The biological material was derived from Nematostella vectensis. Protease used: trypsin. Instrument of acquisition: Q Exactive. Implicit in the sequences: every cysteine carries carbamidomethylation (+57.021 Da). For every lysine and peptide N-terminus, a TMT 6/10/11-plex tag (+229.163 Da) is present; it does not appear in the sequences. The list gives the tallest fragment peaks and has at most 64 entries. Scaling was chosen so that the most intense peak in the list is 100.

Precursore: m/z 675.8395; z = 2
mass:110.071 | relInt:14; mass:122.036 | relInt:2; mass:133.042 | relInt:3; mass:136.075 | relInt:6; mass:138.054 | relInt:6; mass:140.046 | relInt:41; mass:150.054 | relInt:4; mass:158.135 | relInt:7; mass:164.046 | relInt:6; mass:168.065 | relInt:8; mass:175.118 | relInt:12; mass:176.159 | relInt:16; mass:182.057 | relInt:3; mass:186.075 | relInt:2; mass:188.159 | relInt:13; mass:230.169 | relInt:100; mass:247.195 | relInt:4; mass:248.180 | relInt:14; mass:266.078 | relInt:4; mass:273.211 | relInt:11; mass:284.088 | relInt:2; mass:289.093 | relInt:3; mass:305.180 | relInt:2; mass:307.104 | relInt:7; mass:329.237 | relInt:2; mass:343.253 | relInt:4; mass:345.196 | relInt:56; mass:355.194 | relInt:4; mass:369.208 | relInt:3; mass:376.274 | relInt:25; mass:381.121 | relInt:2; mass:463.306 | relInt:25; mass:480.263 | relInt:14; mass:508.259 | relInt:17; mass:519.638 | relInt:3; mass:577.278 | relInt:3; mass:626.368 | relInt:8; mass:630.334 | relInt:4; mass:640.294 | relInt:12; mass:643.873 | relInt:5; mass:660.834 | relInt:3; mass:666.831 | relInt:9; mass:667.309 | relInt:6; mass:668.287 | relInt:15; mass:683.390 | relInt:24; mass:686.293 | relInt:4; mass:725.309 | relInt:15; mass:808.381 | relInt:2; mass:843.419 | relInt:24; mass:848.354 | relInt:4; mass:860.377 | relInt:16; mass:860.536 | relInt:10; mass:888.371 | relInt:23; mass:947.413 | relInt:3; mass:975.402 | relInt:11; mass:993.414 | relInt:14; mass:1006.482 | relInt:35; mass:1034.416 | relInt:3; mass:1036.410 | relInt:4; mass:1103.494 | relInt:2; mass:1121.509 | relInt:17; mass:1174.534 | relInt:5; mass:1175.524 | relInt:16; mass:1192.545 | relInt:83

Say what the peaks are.
133.042 = imm(C(cam)); 136.075 = imm(Y); 230.169 = whole tag; 345.196 = b1; 376.274 = y1; 381.121 = int(YCG); 463.306 = y2; 480.263 = a2; 508.259 = b2; 626.368 = y3; 640.294 = a3; 666.831 = p-18^2+; 668.287 = b3; 683.390 = y4; 725.309 = b4; 843.419 = y5; 860.377 = a5; 888.371 = b5; 947.413 = a6; 975.402 = b6; 1006.482 = y6

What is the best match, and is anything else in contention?
1. DYCGYSK: confident